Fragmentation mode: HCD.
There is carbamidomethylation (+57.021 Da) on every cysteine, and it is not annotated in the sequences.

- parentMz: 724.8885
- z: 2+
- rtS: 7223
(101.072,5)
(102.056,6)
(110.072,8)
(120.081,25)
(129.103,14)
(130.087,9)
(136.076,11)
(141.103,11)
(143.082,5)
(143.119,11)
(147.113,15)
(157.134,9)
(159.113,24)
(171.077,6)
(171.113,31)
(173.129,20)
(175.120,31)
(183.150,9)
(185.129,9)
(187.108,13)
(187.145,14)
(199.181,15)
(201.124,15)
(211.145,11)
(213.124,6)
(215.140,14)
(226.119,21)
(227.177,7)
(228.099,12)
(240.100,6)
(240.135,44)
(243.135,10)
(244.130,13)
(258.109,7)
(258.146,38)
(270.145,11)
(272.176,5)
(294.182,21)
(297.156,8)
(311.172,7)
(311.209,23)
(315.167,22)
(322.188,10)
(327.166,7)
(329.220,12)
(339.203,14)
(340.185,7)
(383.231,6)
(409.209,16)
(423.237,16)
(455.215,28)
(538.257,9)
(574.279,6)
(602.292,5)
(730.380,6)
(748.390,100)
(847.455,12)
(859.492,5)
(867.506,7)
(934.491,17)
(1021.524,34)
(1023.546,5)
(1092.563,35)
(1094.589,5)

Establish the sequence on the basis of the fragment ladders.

For the precursor at m/z 724.8885 in charge state 2+, the neutral mass is 1447.762 Da.

The y series is read from the C-terminus and starts from water plus a proton (19.018):
y1 147.113: +128.095 = K
y2 294.182: +147.069 = F
y3 409.209: +115.027 = D
y4 538.257: +129.048 = E
y6 748.390: +210.133 = a gap that could be L/I + P
y7 847.455: +99.065 = V
y8 934.491: +87.036 = S
y9 1021.524: +87.033 = S
y10 1092.563: +71.039 = A
From the last y ion to the intact peptide (MH+): 356.21 = residues left unassigned

b series (read from the N-terminus; start 1.007, a proton):
b2 171.113: +170.106 = a gap that could be A + V, or G + L/I
b3 258.146: +87.033 = S

Between the cleavages of b 258.146 and y 1092.563, by the precursor mass: 99.07 = V

These steps get as far as [gap 170.106]SVASSV[gap 210.133]EDFK, leaving the gaps open.

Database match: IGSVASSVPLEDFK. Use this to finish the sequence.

170.106: IG, 170.106 by calculation
210.133: PL, 210.137 by calculation
Calculated mass 1447.756 Da; observed 1447.762 Da.

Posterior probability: 99%
Fragment annotation: 102.056 = E immonium, 120.081 = F immonium, 129.103 = y1-18, 130.087 = y1-17, 143.119 = a2, 147.113 = y1, 159.113 = internal SV-28, 171.113 = b2, 183.150 = internal PL-28, 187.108 = internal SV, 211.145 = internal PL, 215.140 = internal LE-28, 226.119 = internal GSV-18, 240.135 = b3-18, 243.135 = internal LE, 244.130 = internal GSV, 258.146 = b3, 294.182 = y2, 315.167 = internal GSVA, 339.203 = b4-18, 340.185 = internal PLE, 409.209 = y3, 455.215 = internal PLED, 538.257 = y4, 730.380 = y6-18, 748.390 = y6, 847.455 = y7, 934.491 = y8, 1021.524 = y9, 1092.563 = y10